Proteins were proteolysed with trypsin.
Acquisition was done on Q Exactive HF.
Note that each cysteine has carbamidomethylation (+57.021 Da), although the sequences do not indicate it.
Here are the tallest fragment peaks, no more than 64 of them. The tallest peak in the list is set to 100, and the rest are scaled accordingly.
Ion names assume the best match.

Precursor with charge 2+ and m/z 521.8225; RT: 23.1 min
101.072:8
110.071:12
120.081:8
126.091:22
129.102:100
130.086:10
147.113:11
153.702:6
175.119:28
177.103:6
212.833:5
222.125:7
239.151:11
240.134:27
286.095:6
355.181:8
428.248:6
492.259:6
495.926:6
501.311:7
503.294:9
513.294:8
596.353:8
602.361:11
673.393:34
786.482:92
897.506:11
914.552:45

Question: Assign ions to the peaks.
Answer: 175.119 y1; 503.294 y4; 602.361 y5; 673.393 y6; 786.482 y7; 897.506 y8-17; 239.151 b2-18; 240.134 b2-17; 428.248 int(VNLT); 101.072 imm Q

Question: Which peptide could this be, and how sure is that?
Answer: KQLAVNLTR
Posterior probability: 98%
Lower-ranked matches: none close

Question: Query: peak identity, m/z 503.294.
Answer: Peak at m/z 503.294, assigned y4: the last 4 residues (NLTR), charge 1+.

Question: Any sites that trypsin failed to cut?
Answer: 1: after K1.

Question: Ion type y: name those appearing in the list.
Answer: y1, y4, y5, y6 and y7.